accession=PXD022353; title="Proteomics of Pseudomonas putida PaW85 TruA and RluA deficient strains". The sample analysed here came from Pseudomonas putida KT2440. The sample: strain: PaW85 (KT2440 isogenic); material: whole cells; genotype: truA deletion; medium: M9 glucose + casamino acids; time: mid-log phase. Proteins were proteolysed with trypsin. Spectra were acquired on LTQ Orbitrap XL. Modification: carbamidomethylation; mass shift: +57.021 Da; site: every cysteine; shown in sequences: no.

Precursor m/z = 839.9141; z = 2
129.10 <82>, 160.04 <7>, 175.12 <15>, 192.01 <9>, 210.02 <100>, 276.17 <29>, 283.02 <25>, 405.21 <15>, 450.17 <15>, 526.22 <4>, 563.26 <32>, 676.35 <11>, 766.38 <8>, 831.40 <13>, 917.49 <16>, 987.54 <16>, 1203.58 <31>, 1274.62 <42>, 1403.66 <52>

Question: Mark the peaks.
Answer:
y1 175.12
b2 276.17
b3 405.21
y3 450.17
y4 563.26
y5 676.35
y13^2+ 766.38
p-NH3^2+ 831.40
y7 917.49
y10 1203.58
y11 1274.62
y12 1403.66

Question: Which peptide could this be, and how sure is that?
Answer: FKEAGNDQLILCDR [99%]

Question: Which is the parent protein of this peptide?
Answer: 2-dehydro-3-deoxyphosphooctonate aldolase 2 (kdsA2, Q88LX0), residues 152 to 165.

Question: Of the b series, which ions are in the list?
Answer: b2 and b3.